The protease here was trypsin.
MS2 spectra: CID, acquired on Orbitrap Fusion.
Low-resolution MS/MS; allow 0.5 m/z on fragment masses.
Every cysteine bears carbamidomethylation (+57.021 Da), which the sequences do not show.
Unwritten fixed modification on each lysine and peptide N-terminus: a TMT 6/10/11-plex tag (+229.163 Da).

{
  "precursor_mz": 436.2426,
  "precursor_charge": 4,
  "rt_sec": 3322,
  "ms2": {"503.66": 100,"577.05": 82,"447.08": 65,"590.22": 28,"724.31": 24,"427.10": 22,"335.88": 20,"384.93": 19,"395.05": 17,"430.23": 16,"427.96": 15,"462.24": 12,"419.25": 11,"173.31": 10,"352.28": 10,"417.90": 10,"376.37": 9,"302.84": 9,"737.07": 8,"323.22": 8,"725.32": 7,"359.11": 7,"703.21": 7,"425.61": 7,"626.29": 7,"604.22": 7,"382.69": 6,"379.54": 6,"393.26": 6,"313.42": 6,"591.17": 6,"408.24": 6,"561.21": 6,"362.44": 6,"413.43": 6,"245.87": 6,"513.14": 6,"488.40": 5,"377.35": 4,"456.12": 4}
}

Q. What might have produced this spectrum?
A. EACFLEHLHK
Probability: 99%

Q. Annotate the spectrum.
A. 335.88 = y6+++, 359.11 = b1, 376.37 = y1, 384.93 = y7+++, 425.61 = b5++, 430.23 = b2, 447.08 = y5++, 462.24 = y9+++, 503.66 = y6++, 513.14 = y2, 577.05 = y7++, 590.22 = b3, 591.17 = b3 isotope, 626.29 = y3, 737.07 = b4

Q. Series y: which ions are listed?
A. y1, y2, y3, y5, y6, y7 and y9.

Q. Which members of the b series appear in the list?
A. b1, b2, b3, b4 and b5.